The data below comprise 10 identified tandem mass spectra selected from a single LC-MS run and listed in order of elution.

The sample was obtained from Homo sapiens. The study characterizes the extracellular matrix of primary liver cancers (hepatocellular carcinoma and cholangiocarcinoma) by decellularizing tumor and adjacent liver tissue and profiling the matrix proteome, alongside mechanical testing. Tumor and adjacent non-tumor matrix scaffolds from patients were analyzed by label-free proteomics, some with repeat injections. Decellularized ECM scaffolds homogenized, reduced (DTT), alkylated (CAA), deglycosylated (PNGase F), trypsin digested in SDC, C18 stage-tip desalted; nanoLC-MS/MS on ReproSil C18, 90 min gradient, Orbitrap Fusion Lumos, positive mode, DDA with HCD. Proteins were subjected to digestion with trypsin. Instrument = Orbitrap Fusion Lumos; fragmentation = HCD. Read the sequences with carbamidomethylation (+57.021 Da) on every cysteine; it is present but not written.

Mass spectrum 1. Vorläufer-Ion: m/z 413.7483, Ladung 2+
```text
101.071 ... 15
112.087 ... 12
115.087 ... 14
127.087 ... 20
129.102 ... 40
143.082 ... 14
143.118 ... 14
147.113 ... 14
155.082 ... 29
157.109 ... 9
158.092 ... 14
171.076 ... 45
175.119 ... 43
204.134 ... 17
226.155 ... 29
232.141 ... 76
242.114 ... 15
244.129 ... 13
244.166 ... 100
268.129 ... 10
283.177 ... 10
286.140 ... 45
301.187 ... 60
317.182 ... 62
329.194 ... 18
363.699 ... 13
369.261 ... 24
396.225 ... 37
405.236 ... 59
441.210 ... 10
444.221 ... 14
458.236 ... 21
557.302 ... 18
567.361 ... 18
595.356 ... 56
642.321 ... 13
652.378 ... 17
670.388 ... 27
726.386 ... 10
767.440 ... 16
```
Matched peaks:
y1	175.119
y3	329.194
y4	444.221
y5	557.302
y6	670.388
b6	652.378
y1-H2O	157.109
y1-NH3	158.092
precursor-NH3++	405.236
imm. R-NH3	112.087
Sequences that fit:
- RLLDGPR - 98%
Theoretical neutral mass: 825.4821 Da; Backbone bonds with an ion: 5 of 6

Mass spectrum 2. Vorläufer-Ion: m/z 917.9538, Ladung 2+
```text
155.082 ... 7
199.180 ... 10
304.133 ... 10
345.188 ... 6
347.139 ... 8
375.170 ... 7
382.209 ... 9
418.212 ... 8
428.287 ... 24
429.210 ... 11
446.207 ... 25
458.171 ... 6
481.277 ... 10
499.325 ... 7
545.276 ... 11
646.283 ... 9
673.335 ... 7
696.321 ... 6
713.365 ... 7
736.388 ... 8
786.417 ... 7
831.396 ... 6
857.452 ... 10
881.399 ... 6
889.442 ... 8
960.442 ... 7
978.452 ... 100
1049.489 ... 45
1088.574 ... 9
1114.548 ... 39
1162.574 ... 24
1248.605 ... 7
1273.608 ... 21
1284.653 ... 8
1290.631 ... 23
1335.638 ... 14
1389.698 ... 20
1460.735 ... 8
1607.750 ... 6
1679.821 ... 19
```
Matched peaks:
y6	696.321
y8	881.399
y9	978.452
y10	1049.489
y11	1162.574
y12	1290.631
y13	1389.698
y14	1460.735
b3	304.133
b4	375.170
b5	446.207
b6	545.276
b7	673.335
b8	786.417
b9	857.452
y9-H2O	960.442
y12-NH3	1273.608
y16-NH3++	831.396
b5-CH4SO	382.209
b6-CH4SO	481.277
a5	418.212
internal PG	155.082
internal GM[Oxidation]AA	347.139
internal PGQTFD	646.283
Sequences that fit:
- VGM[Oxidation]AAVQLAPGQTFDGEK - 99%
Theoretical neutral mass: 1833.8931 Da; Backbone bonds with an ion: 9 of 17
Likely also present: IISNASCTTNCLAPLAK (2+), giving y4 428.287, y5 499.325, y10 1088.574, y11 1248.605, y12 1335.638, y15 1607.750

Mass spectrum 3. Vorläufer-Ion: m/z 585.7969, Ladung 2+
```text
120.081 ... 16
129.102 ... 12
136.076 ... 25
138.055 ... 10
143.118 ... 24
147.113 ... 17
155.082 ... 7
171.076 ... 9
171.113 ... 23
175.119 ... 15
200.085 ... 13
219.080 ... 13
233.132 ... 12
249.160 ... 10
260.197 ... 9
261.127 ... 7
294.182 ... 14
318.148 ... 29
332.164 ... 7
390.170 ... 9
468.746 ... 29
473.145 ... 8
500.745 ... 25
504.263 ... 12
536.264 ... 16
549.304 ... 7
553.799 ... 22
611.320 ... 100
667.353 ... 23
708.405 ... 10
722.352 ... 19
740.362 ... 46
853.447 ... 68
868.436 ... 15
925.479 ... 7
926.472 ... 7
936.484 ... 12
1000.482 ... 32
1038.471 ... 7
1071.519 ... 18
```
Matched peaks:
y1	147.113
y2	294.182
y5	611.320
y6	740.362
y7	853.447
y8	1000.482
y8++	500.745
y9	1071.519
y9++	536.264
b2	171.113
b3	318.148
y1-H2O	129.102
y6-H2O	722.352
y8-CH4SO	936.484
y8-CH4SO++	468.746
y9-CH4SO++	504.263
a2	143.118
precursor-CH4SO++	553.799
internal PG	155.082
internal AM[Oxidation]	219.080
internal M[Oxidation]I-CO	233.132
internal M[Oxidation]I	261.127
internal AM[Oxidation]I	332.164
internal M[Oxidation]IE	390.170
imm. F	120.081
imm. Y	136.076
Sequences that fit:
- VAM[Oxidation]IEPGYFK - 99%
Theoretical neutral mass: 1169.5791 Da; Backbone bonds with an ion: 7 of 9

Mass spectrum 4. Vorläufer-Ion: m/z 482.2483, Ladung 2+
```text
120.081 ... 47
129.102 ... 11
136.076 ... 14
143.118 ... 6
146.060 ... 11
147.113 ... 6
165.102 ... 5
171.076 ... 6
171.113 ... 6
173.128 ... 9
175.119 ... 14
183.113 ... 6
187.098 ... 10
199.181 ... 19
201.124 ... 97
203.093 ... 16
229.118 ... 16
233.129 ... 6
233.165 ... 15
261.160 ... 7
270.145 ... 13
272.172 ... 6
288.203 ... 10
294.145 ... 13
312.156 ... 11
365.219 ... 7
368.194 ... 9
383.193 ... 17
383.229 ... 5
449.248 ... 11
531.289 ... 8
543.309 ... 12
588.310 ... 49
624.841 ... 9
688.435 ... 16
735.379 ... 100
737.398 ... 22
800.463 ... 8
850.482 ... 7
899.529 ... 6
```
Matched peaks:
y1	175.119
y2	288.203
y4	531.289
y5	588.310
y6	735.379
y6++	368.194
b2	229.118
a2	201.124
internal IF-CO	233.165
internal IF	261.160
imm. F	120.081
Sequences that fit:
- DIFGNEIR - 95%
Theoretical neutral mass: 962.4821 Da; Backbone bonds with an ion: 5 of 7

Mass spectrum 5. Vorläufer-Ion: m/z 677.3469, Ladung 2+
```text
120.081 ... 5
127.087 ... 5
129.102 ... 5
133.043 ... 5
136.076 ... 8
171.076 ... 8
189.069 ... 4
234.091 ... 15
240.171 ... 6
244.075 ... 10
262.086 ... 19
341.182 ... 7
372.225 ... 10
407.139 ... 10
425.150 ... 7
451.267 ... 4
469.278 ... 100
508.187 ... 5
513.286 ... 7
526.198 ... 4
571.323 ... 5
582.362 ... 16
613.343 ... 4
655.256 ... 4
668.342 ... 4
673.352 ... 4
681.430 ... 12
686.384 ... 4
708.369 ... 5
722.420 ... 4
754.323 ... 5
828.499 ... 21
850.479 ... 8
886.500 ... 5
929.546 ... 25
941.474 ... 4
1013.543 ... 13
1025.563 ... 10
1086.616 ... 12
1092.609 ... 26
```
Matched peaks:
y3	372.225
y4	469.278
y5	582.362
y6	681.430
y7	828.499
y8	929.546
y9	1092.609
b2	262.086
b3	425.150
b4	526.198
y1-H2O	129.102
y4-H2O	451.267
b2-H2O	244.075
b3-H2O	407.139
b4-H2O	508.187
b5-H2O	655.256
b6-H2O	754.323
a1	133.043
a2	234.091
precursor-H2O++	668.342
imm. F	120.081
imm. Y	136.076
Sequences that fit:
- CTYTFVLPPQK - 99%
Theoretical neutral mass: 1352.6799 Da; Backbone bonds with an ion: 7 of 10

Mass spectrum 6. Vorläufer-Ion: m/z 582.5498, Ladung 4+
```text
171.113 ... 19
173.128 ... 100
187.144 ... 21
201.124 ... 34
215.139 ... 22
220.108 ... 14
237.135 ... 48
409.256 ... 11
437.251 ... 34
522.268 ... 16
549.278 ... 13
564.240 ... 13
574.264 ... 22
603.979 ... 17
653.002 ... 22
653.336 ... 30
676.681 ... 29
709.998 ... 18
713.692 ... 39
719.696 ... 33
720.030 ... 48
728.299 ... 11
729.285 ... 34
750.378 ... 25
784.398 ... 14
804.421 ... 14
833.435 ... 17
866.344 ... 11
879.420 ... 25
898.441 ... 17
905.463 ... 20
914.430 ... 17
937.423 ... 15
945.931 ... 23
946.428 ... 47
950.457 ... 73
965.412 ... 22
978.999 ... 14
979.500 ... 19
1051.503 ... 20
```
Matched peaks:
y7	833.435
y9++	549.278
y16++	905.463
y16+++	603.979
y17++	978.999
y17+++	653.002
y18+++	676.681
y19+++	719.696
b2	171.113
y17+++ 13C	653.336
y19+++ 13C	720.030
y17++ 13C	979.500
Sequences that fit:
- GLEAFGGLKLEDTYTNKDLDK - 90%
Theoretical neutral mass: 2326.1693 Da; Backbone bonds with an ion: 6 of 20

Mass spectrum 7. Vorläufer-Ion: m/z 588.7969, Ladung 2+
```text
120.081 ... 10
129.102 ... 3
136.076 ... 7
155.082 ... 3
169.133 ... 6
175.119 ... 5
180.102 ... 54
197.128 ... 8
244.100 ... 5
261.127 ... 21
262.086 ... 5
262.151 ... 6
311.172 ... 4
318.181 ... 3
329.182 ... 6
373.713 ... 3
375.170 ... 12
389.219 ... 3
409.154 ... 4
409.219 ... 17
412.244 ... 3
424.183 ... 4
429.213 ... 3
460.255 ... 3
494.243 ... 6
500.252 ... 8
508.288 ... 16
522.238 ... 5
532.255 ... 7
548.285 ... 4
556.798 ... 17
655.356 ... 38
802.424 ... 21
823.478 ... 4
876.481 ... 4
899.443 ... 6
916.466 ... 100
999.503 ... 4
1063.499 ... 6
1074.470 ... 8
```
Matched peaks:
y1	175.119
y2	262.151
y3	409.219
y4	508.288
y5	655.356
y6	802.424
y7	916.466
y8	1063.499
y8++	532.255
b2	261.127
b3	375.170
b4	522.238
y7-NH3	899.443
y8-CH4SO	999.503
y8-CH4SO++	500.252
b2-CH4SO	197.128
b3-CH4SO	311.172
a4	494.243
precursor-CH4SO++	556.798
internal M[Oxidation]N	262.086
internal M[Oxidation]NF	409.154
imm. F	120.081
Sequences that fit:
- LM[Oxidation]NFFVFSR - 99%
Theoretical neutral mass: 1175.5798 Da; Backbone bonds with an ion: 8 of 8

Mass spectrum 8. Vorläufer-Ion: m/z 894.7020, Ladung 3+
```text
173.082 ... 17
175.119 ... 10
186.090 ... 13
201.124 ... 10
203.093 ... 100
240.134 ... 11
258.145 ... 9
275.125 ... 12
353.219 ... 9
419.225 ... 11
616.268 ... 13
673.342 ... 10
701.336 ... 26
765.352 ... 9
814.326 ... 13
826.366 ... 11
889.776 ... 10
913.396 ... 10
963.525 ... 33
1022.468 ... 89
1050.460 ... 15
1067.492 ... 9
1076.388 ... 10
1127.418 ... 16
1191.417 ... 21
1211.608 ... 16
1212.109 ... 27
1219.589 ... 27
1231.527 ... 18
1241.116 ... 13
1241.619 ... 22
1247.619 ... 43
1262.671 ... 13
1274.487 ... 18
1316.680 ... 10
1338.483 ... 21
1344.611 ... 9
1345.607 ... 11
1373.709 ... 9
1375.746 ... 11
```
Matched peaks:
y6	814.326
y8	1076.388
y9	1191.417
y10	1338.483
b2	275.125
b6	826.366
b7	913.396
b11	1231.527
b11++	616.268
b12	1344.611
y2-H2O	258.145
y3-H2O++	203.093
y9-CH4SO	1127.418
y10-CH4SO	1274.487
b12 13C	1345.607
Sequences that fit:
- HHFQEFSFGGGLFDDM[Oxidation]FEDM[Oxidation]EK - 90%
Theoretical neutral mass: 2681.0839 Da; Backbone bonds with an ion: 8 of 21

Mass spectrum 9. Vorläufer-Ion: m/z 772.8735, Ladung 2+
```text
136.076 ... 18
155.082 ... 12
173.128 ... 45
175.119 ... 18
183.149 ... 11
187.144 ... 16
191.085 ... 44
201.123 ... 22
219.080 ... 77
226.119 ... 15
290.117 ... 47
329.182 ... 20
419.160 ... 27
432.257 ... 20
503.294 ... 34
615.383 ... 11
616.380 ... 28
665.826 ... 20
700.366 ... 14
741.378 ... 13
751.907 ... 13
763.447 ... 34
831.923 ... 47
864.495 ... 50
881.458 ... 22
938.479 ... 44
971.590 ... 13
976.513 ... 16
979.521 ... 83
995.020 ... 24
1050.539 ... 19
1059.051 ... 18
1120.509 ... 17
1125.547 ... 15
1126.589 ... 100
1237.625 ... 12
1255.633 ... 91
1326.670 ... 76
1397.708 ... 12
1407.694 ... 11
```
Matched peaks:
y1	175.119
y4	432.257
y5	503.294
y6	616.380
y7	763.447
y8	864.495
y9	979.521
y10	1126.589
y11	1255.633
y12	1326.670
y13	1397.708
b2	219.080
b3	290.117
b4	419.160
y11-H2O	1237.625
b2-CH4SO	155.082
b3-CH4SO	226.119
a2	191.085
internal LASG	329.182
Sequences that fit:
- M[Oxidation]AAEFDTFLASGLR - 99%
Theoretical neutral mass: 1543.7341 Da; Backbone bonds with an ion: 11 of 13

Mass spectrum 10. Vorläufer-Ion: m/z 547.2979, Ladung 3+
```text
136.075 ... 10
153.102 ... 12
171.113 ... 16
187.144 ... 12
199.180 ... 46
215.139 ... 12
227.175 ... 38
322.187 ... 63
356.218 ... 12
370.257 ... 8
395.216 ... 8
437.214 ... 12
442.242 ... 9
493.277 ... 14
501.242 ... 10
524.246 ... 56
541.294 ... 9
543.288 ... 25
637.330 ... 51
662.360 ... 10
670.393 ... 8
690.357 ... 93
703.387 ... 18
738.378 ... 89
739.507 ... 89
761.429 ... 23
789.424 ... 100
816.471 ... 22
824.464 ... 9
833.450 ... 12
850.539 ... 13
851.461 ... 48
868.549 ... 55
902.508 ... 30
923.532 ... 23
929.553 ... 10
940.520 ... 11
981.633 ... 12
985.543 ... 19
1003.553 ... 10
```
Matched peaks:
y2	322.187
y3	437.214
y4	524.246
y5	637.330
y6	738.378
y7	851.461
b4	442.242
b5	543.288
b6	690.357
b7	789.424
b7++	395.216
b8	902.508
b9	1003.553
y7-H2O	833.450
b9-H2O	985.543
b9-H2O++	493.277
a6	662.360
a7	761.429
precursor-H2O+++	541.294
internal LG	171.113
internal LT-CO	187.144
internal LT	215.139
Sequences that fit:
- RLGDTFVLTLSDFR - 99%
Theoretical neutral mass: 1638.8730 Da; Backbone bonds with an ion: 9 of 13